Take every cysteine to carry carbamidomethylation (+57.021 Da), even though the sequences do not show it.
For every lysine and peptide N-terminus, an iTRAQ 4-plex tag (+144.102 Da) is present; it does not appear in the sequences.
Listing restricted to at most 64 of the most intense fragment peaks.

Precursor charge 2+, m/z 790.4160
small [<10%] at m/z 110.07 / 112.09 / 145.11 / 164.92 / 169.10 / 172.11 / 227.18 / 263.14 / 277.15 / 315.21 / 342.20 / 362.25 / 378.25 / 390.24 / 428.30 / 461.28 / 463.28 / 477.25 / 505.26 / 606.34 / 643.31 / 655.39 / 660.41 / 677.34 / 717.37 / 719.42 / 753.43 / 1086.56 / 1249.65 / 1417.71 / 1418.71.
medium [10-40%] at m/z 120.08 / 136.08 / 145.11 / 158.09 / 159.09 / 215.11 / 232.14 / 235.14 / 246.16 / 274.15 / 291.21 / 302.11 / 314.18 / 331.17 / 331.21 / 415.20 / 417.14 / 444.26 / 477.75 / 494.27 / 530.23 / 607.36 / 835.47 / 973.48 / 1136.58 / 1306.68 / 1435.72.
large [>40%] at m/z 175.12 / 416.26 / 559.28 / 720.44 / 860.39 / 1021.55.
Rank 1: EGLDWDLIYVGR - confident
Calculated mass: 1578.8164 Da; Mass error: +0.7 ppm; Share of listed intensity explained: 81%; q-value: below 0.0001; Residues whose order the peaks leave open: none
Annotation: [(175.12, "y1 +R"), (232.14, "y2 +G"), (331.21, "y3 +V"), (494.27, "y4 +Y"), (607.36, "y5 +I"), (720.44, "y6 +L"), (835.47, "y7 +D"), (1021.55, "y8 +W"), (1136.58, "y9 +D"), (1249.65, "y10 +L"), (1306.68, "y11 +G"), (274.15, "b1 +E"), (331.17, "b2 +G"), (444.26, "b3 +L"), (559.28, "b4 +D"), (860.39, "b6 +WD"), (973.48, "b7 +L"), (1086.56, "b8 +I"), (158.09, "y1-NH3"), (215.11, "y2-NH3"), (314.18, "y3-NH3"), (477.25, "y4-NH3"), (246.16, "a1"), (416.26, "a3"), (227.18, "int LI"), (235.14, "int YV-CO"), (263.14, "int YV"), (277.15, "int IY"), (302.11, "int DW"), (342.20, "int DLI"), (390.24, "int LIY"), (415.20, "int LDW"), (417.14, "int DWD"), (530.23, "int LDWD"), (112.09, "imm(R-NH3)"), (136.08, "imm(Y)"), (159.09, "imm(W)"), (145.11, "intact tag")]

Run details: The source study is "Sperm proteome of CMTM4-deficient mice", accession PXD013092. The sample was prepared from Mus musculus. Experimental condition: material: sperm; itraq mix: Cmtm4 knockout and wild type. Proteolysis: trypsin. Acquisition was done on Q Exactive.